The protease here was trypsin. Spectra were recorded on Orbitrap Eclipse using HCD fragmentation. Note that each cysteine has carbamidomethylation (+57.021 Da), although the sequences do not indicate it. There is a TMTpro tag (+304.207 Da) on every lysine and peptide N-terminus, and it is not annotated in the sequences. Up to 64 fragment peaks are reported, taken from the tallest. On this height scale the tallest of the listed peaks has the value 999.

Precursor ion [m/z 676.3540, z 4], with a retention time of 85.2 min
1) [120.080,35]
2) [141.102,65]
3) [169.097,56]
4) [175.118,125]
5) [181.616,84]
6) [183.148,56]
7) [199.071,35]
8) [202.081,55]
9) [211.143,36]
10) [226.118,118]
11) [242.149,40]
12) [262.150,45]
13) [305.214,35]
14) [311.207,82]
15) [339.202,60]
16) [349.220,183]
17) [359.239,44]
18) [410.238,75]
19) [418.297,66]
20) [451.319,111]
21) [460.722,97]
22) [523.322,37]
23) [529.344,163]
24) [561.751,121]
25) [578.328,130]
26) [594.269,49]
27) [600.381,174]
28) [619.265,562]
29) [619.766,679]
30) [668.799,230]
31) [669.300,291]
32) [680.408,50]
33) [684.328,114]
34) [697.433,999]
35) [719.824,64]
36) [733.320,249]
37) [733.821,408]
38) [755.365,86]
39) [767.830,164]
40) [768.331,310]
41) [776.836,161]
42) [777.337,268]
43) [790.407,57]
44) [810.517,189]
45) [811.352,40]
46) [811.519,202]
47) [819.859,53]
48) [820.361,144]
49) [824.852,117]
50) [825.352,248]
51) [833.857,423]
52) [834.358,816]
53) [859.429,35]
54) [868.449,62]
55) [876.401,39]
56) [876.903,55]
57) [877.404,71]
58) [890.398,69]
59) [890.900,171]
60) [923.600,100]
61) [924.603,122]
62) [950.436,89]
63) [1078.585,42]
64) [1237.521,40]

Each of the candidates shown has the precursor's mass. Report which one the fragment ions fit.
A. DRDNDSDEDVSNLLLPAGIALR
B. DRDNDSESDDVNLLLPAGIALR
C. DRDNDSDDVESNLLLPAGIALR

Which one? C, DRDNDSDDVESNLLLPAGIALR.

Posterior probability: 99%
Peak identities:
- int(PA-CO), 141.102
- int(PA), 169.097
- y1, 175.118
- int(LP-CO), 183.148
- int(SN), 202.081
- int(LP), 211.143
- int(PAG), 226.118
- int(AGI), 242.149
- intact tag, 305.214
- int(LPAG), 339.202
- y7 2+, 349.220
- y3, 359.239
- int(PAGIA), 410.238
- b5 2+, 460.722
- int(PAGIAL), 523.322
- y5, 529.344
- b7 2+, 561.751
- y6, 600.381
- b8 2+, 619.265
- b8 2+ 13C, 619.766
- b9 2+, 668.799
- b9 2+ 13C, 669.300
- y7-NH3, 680.408
- y7, 697.433
- b10 2+, 733.320
- b10 2+ 13C, 733.821
- b11-H2O 2+, 767.830
- b11 2+, 776.836
- b11 2+ 13C, 777.337
- y8, 810.517
- b12-H2O 2+, 824.852
- b12 2+, 833.857
- b12 2+ 13C, 834.358
- b13 2+, 890.398
- y9, 923.600
- b8, 1237.521